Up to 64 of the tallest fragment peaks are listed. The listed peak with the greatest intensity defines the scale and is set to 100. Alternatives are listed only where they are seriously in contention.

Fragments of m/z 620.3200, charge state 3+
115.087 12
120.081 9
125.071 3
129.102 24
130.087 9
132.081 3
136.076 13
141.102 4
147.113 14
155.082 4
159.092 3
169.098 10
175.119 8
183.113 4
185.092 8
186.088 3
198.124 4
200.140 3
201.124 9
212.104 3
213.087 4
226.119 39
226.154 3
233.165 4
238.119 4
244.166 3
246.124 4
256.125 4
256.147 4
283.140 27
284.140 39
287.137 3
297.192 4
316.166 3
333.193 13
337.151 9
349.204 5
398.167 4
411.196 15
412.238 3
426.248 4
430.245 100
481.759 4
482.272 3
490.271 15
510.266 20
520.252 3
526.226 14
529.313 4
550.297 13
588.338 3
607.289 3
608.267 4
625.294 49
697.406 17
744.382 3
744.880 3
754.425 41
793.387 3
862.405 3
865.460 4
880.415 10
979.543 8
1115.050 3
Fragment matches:
* 147.113 = y1
* 333.193 = y2
* 430.245 = y3
* 529.313 = y4
* 697.406 = y6
* 349.204 = y6(2+)
* 754.425 = y7
* 979.543 = y9
* 490.271 = y9(2+)
* 213.087 = b2
* 398.167 = b4
* 526.226 = b5
* 625.294 = b6
* 793.387 = b8
* 880.415 = b9
* 129.102 = y1-H2O
* 130.087 = y1-NH3
* 316.166 = y2-NH3
* 412.238 = y3-H2O
* 865.460 = y8-NH3
* 481.759 = y9-NH3(2+)
* 607.289 = b6-H2O
* 608.267 = b6-NH3
* 862.405 = b9-H2O
* 185.092 = a2
* 141.102 = internal PA-CO
* 155.082 = internal PG
* 169.098 = internal PA
* 186.088 = internal GQ
* 198.124 = internal PQ-CO
* 226.119 = internal PQ
* 283.140 = internal PGQ
* 284.140 = internal PW
* 411.196 = internal PGQQ
* 510.266 = internal PGQQV
* 550.297 = internal PQGPAV
* 159.092 = immonium W
Ranked matches:
* DPGQQVPASPQGPAVPWK (firm)
Modifications: none
Elemental formula: C84H127N23O25
Error: +0.4 ppm
Cleavages seen: 12 of 17
Protein: Zinc finger protein 397 (ZNF397, Q8NF99)
Taxon: Homo sapiens
Observed mass: 1857.938 Da
Stretches of unproven order: D1-P2, G3-Q4, P7-A8, P10-Q11, P13-A14

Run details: The specimen is from Homo sapiens. Spectra were acquired by HCD fragmentation.